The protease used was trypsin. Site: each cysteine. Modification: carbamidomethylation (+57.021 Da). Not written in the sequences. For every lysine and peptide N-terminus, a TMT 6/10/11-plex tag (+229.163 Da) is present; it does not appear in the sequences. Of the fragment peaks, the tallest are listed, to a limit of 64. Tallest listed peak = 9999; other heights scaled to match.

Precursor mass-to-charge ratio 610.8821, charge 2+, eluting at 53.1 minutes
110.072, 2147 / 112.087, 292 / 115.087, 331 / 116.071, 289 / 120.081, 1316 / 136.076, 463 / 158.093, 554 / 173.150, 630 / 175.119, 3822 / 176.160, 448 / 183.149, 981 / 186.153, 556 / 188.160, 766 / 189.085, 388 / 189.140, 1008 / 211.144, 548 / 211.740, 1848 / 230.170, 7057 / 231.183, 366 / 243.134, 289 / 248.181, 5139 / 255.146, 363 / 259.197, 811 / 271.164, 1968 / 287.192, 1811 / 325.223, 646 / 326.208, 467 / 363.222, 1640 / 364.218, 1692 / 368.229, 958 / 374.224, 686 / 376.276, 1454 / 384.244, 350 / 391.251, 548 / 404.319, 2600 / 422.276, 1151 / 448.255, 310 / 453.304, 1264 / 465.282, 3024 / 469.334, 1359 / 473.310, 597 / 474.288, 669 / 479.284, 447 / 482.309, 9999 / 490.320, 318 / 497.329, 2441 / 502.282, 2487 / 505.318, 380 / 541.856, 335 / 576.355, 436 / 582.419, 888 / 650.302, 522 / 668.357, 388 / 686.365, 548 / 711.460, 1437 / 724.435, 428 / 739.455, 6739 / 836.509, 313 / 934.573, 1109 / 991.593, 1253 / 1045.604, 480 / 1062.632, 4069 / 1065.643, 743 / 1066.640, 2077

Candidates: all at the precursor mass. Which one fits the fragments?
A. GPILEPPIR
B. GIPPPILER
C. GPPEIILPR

GPILEPPIR, option A.

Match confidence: 0.99
Marked peaks:
112.087,immonium R-NH3
158.093,y1-NH3
175.119,y1
230.170,intact tag
259.197,a1
287.192,b1
368.229,y3-NH3
384.244,b2
465.282,y4-NH3
469.334,a3
482.309,y4
497.329,b3
711.460,a5
724.435,y6
739.455,b5
836.509,b6
934.573,y8